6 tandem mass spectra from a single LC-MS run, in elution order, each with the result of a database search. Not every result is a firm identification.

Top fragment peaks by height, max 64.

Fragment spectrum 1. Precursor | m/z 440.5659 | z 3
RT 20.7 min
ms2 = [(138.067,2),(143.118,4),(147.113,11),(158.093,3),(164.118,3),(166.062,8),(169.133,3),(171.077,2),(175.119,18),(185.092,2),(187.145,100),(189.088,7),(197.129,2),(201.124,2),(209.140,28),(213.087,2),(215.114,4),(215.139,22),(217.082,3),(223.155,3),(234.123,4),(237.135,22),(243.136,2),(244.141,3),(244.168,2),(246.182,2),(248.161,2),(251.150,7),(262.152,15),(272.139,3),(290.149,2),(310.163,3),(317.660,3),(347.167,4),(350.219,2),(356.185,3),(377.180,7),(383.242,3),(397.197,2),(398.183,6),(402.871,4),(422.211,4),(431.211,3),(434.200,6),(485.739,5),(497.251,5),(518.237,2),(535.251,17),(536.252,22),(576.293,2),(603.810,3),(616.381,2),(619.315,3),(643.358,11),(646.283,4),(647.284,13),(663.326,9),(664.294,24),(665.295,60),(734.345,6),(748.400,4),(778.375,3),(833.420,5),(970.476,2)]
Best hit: IHVHVDNKDSR 99%
Peak assignments: 175.119 y1 +R; 262.152 y2 +S; 377.180 y3 +D; 619.315 y5 +NK; 310.163 y5^2; 734.345 y6 +D; 833.420 y7 +V; 970.476 y8 +H; 485.739 y8^2; 603.810 y10^2 +HV; 402.871 y10^3; 251.150 b2 +IH; 350.219 b3 +V; 244.141 b4^2 +H; 158.093 y1-NH3; 223.155 a2

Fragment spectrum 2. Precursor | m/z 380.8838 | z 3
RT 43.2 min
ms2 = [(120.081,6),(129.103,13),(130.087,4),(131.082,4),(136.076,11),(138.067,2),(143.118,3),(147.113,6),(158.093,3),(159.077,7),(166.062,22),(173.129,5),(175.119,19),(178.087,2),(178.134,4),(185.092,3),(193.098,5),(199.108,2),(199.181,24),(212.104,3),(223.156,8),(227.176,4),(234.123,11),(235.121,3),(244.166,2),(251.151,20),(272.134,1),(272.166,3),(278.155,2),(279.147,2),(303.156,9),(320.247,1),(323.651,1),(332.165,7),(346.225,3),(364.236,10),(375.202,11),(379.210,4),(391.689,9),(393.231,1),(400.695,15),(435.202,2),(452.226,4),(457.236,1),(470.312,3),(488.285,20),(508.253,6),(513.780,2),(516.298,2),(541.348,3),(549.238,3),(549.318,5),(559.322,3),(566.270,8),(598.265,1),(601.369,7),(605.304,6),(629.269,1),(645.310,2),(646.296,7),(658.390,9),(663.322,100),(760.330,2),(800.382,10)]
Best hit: IIIHPNYNR isolated at M+1 99%
Peak assignments: 175.119 y1 +R; 452.226 y3 +YN; 566.270 y4 +N; 663.322 y5 +P; 332.165 y5^2; 800.382 y6 +H; 400.695 y6^2; 457.236 y7^2 +I; 513.780 y8^2 +I; 227.176 b2 +II; 158.093 y1-NH3; 272.134 y2-NH3; 435.202 y3-NH3; 549.238 y4-NH3; 646.296 y5-NH3; 323.651 y5-NH3^2; 199.181 a2; 212.104 int(PN); 223.156 int(IH-CO); 235.121 int(HP); 251.151 int(IH); 364.236 int(IIH); 136.076 imm Y

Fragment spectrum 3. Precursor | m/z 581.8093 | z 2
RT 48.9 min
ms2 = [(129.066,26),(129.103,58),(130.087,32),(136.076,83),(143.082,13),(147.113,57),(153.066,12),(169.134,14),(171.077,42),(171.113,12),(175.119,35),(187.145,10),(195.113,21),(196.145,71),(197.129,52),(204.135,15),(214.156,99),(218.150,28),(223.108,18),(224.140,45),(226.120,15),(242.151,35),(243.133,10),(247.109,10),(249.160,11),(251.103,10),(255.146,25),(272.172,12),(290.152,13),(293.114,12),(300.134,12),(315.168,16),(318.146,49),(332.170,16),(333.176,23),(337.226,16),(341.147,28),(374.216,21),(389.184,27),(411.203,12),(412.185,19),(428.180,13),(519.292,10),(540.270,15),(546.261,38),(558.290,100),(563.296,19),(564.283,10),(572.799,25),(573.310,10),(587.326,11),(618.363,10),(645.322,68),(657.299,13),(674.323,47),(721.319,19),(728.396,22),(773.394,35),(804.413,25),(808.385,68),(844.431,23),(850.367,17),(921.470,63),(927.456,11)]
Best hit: QIIYSPQN[Deamidated]AK 95%
Peak assignments: 147.113 y1 +K; 218.150 y2 +A; 333.176 y3 +N[Deamidated]; 558.290 y5 +PQ; 645.322 y6 +S; 808.385 y7 +Y; 921.470 y8 +I; 242.151 b2 +QI; 129.103 y1-H2O; 130.087 y1-NH3; 315.168 y3-H2O; 224.140 b2-H2O; 337.226 b3-H2O; 587.326 b5-H2O; 927.456 b8-H2O; 214.156 a2; 572.799 precursor-H2O^2; 223.108 int(YS-CO); 226.120 int(PQ); 251.103 int(YS); 341.147 int(PQN[Deamidated]); 412.185 int(PQN[Deamidated]A); 428.180 int(SPQN[Deamidated]); 136.076 imm Y

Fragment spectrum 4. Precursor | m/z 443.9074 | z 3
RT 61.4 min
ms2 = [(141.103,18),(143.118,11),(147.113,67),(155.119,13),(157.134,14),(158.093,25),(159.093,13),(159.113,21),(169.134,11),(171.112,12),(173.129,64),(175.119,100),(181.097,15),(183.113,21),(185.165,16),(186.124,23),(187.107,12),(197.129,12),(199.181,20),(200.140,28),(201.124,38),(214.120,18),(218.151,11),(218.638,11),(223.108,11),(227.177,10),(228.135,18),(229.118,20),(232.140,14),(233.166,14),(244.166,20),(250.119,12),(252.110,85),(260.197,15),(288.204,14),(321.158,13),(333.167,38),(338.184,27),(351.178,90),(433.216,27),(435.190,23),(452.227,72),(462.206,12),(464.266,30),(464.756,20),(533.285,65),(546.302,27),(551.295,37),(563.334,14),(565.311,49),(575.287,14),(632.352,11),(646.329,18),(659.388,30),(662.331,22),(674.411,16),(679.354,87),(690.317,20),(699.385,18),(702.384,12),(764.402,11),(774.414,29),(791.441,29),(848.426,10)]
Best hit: HNVISVNINYR isolated at M+1 99%
Peak assignments: 175.119 y1 +R; 338.184 y2 +Y; 452.227 y3 +N; 565.311 y4 +I; 679.354 y5 +N; 252.110 b2 +HN; 351.178 b3 +V; 464.266 b4 +I; 551.295 b5 +S; 764.402 b7 +VN; 158.093 y1-NH3; 321.158 y2-NH3; 662.331 y5-NH3; 848.426 y7-NH3; 333.167 b3-H2O; 533.285 b5-H2O; 632.352 b6-H2O; 159.113 int(SV-CO); 173.129 int(IS-CO); 183.113 int(IS-H2O); 186.124 int(NV-CO); 187.107 int(SV); 200.140 int(NI-CO); 201.124 int(IS); 214.120 int(NV); 228.135 int(NI)

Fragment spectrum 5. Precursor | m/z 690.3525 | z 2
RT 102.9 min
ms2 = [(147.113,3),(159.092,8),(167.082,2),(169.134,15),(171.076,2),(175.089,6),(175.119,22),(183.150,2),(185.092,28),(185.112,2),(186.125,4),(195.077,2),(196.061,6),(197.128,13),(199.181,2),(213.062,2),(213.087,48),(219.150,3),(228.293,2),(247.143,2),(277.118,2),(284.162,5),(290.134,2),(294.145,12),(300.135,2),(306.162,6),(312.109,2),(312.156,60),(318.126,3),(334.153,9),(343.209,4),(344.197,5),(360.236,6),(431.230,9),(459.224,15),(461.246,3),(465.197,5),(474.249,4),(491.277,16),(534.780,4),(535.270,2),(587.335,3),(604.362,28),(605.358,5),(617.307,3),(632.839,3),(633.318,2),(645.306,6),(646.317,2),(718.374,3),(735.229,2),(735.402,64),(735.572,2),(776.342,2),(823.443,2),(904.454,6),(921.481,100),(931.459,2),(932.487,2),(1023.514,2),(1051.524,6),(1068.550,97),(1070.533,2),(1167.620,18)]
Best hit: DPVFWMIMK[Carbamidomethyl]R 75%
Peak assignments: 175.119 y1 +R; 360.236 y2 +K[Carbamidomethyl]; 491.277 y3 +M; 604.362 y4 +I; 735.402 y5 +M; 921.481 y6 +W; 461.246 y6^2; 1068.550 y7 +F; 534.780 y7^2; 1167.620 y8 +V; 632.839 y9^2 +P; 213.087 b2 +DP; 312.156 b3 +V; 459.224 b4 +F; 645.306 b5 +W; 776.342 b6 +M; 343.209 y2-NH3; 474.249 y3-NH3; 587.335 y4-NH3; 718.374 y5-NH3; 904.454 y6-NH3; 1051.524 y7-NH3; 195.077 b2-H2O; 294.145 b3-H2O; 185.092 a2; 284.162 a3; 431.230 a4; 617.307 a5; 169.134 int(PV-CO); 197.128 int(PV); 219.150 int(VF-CO); 247.143 int(VF); 290.134 int(WM-CO); 306.162 int(FW-CO); 318.126 int(WM); 334.153 int(FW); 344.197 int(PVF); 465.197 int(FWM); 159.092 imm W

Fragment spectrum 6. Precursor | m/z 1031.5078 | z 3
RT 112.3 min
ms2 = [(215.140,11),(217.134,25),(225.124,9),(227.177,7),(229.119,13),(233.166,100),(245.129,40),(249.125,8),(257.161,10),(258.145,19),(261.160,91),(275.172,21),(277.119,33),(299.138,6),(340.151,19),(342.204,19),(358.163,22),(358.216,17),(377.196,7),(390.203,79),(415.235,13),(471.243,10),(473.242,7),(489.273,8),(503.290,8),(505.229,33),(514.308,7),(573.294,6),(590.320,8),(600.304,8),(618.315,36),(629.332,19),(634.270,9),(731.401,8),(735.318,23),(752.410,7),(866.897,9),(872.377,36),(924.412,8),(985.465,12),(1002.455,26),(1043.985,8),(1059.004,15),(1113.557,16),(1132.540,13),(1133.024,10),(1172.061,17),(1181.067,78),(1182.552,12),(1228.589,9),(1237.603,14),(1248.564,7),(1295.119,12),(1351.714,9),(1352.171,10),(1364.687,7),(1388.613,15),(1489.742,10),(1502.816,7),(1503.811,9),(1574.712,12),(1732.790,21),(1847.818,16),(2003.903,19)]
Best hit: LFEIDLPFIGVDGTSVC[Carbamidomethyl]DKIHTEDDQK isolated at M+1 99%
Peak assignments: 275.172 y2 +QK; 505.229 y4 +DD; 634.270 y5 +E; 735.318 y6 +T; 872.377 y7 +H; 985.465 y8 +I; 1113.557 y9 +K; 1228.589 y10 +D; 1388.613 y11 +C[Carbamidomethyl]; 1574.712 y13 +SV; 1732.790 y15 +GT; 866.897 y15^2; 1847.818 y16 +D; 924.412 y16^2; 2003.903 y18 +GV; 1002.455 y18^2; 1059.004 y19^2 +I; 1132.540 y20^2 +F; 1181.067 y21^2 +P; 1237.603 y22^2 +L; 1295.119 y23^2 +D; 261.160 b2 +LF; 390.203 b3 +E; 503.290 b4 +I; 618.315 b5 +D; 731.401 b6 +L; 257.161 y2-H2O; 258.145 y2-NH3; 1172.061 y21-H2O^2; 600.304 b5-H2O; 233.166 a2; 590.320 a5; 217.134 int(PF-CO); 229.119 int(ID); 245.129 int(PF); 249.125 int(FE-CO); 277.119 int(FE); 340.151 int(EID-H2O); 342.204 int(IDL); 358.163 int(EID); 358.216 int(LPF); 415.235 int(PFIG); 473.242 int(DLPF); 514.308 int(PFIGV); 629.332 int(PFIGVD)

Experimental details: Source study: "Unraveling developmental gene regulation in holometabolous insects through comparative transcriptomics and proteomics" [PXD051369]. Taxonomy: Bombyx mori. Sample conditions: material: whole animal; time: pupa, day 3 post-pupation; stage: pupa. Proteins were proteolysed with trypsin. The spectra come from Orbitrap Exploris 480, and fragmentation was by HCD.